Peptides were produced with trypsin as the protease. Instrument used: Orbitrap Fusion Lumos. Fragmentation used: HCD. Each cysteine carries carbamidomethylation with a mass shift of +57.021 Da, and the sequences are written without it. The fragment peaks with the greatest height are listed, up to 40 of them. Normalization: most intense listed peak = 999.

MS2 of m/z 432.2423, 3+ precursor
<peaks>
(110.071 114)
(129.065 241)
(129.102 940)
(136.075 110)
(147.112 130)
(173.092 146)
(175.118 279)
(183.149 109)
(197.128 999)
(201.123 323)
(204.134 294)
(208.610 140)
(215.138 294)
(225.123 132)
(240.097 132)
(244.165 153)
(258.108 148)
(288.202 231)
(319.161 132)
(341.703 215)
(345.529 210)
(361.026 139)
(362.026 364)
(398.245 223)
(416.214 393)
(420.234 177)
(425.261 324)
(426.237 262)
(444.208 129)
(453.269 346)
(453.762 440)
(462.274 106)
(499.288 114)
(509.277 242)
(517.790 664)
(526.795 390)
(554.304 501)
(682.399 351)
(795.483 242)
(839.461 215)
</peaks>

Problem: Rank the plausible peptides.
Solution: EIEQLKEHLR - 0.99

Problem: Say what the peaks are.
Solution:
  517.790 y8-18(2+)
  554.304 y4
  453.762 y7-17(2+)
  526.795 y8(2+)
  682.399 y5
  453.269 y7-18(2+)
  425.261 y3
  215.138 a2
  175.118 y1
  426.237 precursor-18(3+)
  795.483 y6
  288.202 y2
  398.245 y6(2+)
  341.703 y5(2+)
  258.108 int(EQ)
  240.097 int(EQ-18)
  225.123 b2-18
  499.288 int(EQLK)
  110.071 imm(H)
  462.274 y7(2+)

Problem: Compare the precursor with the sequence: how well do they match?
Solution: With a calculated m/z of 432.2420, the error comes to +0.7 ppm.

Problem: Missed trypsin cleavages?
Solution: No cut occurred after K6, so the count is 1.

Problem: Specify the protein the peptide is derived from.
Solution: TRIO and F-actin-binding protein (TRIOBP, Q9H2D6), residues 2338 to 2347.

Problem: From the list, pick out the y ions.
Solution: y1, y2, y3, y4, y5, y6, y7 and y8.